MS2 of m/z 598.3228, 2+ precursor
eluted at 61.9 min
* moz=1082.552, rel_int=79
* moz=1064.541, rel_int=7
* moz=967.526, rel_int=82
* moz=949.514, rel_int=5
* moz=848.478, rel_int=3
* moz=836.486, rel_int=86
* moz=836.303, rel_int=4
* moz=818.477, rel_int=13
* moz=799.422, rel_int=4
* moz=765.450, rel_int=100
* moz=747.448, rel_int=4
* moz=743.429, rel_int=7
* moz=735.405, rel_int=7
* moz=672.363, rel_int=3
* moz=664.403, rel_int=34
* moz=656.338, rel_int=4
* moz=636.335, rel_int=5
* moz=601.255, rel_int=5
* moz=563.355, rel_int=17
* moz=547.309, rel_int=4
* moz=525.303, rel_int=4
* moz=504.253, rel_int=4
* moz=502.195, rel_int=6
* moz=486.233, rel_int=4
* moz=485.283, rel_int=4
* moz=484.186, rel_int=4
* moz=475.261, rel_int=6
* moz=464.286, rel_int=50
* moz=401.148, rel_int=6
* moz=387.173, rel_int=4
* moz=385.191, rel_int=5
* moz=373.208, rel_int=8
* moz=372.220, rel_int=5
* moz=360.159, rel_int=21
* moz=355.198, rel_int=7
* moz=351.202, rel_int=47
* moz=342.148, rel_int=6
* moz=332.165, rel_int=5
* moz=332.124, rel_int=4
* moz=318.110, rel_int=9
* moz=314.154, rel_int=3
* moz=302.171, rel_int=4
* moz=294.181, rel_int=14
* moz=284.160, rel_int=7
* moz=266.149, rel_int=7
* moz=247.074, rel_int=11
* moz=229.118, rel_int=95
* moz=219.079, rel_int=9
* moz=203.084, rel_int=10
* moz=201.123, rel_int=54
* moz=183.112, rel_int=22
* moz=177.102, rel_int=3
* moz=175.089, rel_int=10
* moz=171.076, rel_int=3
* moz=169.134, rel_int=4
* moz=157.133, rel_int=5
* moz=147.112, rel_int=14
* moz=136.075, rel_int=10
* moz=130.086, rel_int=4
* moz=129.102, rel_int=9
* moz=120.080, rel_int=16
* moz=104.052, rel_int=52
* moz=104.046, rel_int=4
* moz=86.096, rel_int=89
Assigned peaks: {"y1": 147.112, "y2": 294.181, "y3": 351.202, "y4": 464.286, "y5": 563.355, "y6": 664.403, "y7": 765.450, "y8": 836.486, "y9": 967.526, "y10": 1082.552, "b2": 229.118, "b3": 360.159, "y1-H2O": 129.102, "y1-NH3": 130.086, "y8-H2O": 818.477, "y9-H2O": 949.514, "y9-H2O 2+": 475.261, "y10-H2O": 1064.541, "b3-H2O": 342.148, "a2": 201.123, "a3": 332.165, "int MA-CO": 175.089, "int MA": 203.084, "int DM-CO": 219.079, "int DM": 247.074, "int TTV-H2O": 284.160, "int TTV": 302.171, "int DMA": 318.110, "int ATTV": 373.208, "L/I immonium": 86.096, "M immonium": 104.052, "F immonium": 120.080}
Proposed peptide: IDMATTVLGFK, confident
Modified residues: none | Formula: C54H90N12O16S | Calculated mass: 1194.6318 Da | Share of listed intensity explained: 85% | Bonds covered: 10 of 10 | Residues the ladder does not order: none

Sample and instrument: The biological material was derived from Arabidopsis thaliana. Recorded for this sample: material: seedlings; time: 1 week old; genotype: wild type; treatment: GFP-Trap pull-down; extract: GFP-Trap immunoprecipitate, on-bead digest. The digestion used trypsin. Instrument used: Orbitrap Eclipse. Fragmentation used: HCD.